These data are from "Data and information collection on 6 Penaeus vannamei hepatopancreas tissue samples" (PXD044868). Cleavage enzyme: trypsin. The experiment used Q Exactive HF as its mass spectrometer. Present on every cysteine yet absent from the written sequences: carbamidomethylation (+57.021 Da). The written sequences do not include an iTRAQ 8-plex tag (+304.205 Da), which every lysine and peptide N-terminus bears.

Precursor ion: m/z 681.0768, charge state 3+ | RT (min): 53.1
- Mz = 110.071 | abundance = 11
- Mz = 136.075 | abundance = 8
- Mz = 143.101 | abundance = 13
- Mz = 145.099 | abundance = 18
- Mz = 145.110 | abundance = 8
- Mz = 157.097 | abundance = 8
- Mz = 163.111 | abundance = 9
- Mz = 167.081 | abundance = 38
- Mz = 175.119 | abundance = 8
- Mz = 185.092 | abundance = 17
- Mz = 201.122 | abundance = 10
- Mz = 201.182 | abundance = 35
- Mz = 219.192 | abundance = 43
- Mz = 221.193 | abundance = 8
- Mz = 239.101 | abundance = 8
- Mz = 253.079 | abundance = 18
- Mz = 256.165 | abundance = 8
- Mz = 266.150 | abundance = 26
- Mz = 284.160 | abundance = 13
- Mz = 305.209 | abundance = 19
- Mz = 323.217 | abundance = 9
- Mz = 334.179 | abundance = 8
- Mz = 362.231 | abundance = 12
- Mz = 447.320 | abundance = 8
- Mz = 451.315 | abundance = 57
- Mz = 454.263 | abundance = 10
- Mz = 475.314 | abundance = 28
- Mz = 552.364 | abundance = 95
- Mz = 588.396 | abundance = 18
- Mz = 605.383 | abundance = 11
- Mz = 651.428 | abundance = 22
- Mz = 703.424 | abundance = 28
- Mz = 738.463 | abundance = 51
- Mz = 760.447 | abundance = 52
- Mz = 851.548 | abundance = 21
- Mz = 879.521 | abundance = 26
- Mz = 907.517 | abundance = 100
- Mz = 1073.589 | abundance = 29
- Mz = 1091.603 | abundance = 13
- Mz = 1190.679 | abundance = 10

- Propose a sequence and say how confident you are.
  GLIDGFPSVISVTK, firm

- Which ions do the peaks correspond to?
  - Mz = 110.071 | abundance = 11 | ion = n/a
- Mz = 136.075 | abundance = 8 | ion = n/a
- Mz = 143.101 | abundance = 13 | ion = n/a
- Mz = 145.099 | abundance = 18 | ion = n/a
- Mz = 145.110 | abundance = 8 | ion = n/a
- Mz = 157.097 | abundance = 8 | ion = int(PS-CO)
- Mz = 163.111 | abundance = 9 | ion = n/a
- Mz = 167.081 | abundance = 38 | ion = int(PS-H2O)
- Mz = 175.119 | abundance = 8 | ion = n/a
- Mz = 185.092 | abundance = 17 | ion = int(PS)
- Mz = 201.122 | abundance = 10 | ion = int(IS)
- Mz = 201.182 | abundance = 35 | ion = n/a
- Mz = 219.192 | abundance = 43 | ion = n/a
- Mz = 221.193 | abundance = 8 | ion = n/a
- Mz = 239.101 | abundance = 8 | ion = n/a
- Mz = 253.079 | abundance = 18 | ion = n/a
- Mz = 256.165 | abundance = 8 | ion = n/a
- Mz = 266.150 | abundance = 26 | ion = int(PSV-H2O)
- Mz = 284.160 | abundance = 13 | ion = int(PSV)
- Mz = 305.209 | abundance = 19 | ion = cleaved tag
- Mz = 323.217 | abundance = 9 | ion = n/a
- Mz = 334.179 | abundance = 8 | ion = n/a
- Mz = 362.231 | abundance = 12 | ion = b1
- Mz = 447.320 | abundance = 8 | ion = a2
- Mz = 451.315 | abundance = 57 | ion = y1
- Mz = 454.263 | abundance = 10 | ion = n/a
- Mz = 475.314 | abundance = 28 | ion = b2
- Mz = 552.364 | abundance = 95 | ion = y2
- Mz = 588.396 | abundance = 18 | ion = b3
- Mz = 605.383 | abundance = 11 | ion = n/a
- Mz = 651.428 | abundance = 22 | ion = y3
- Mz = 703.424 | abundance = 28 | ion = b4
- Mz = 738.463 | abundance = 51 | ion = y4
- Mz = 760.447 | abundance = 52 | ion = b5
- Mz = 851.548 | abundance = 21 | ion = y5
- Mz = 879.521 | abundance = 26 | ion = a6
- Mz = 907.517 | abundance = 100 | ion = b6
- Mz = 1073.589 | abundance = 29 | ion = b8-H2O
- Mz = 1091.603 | abundance = 13 | ion = b8
- Mz = 1190.679 | abundance = 10 | ion = b9

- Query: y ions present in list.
  y1, y2, y3, y4 and y5.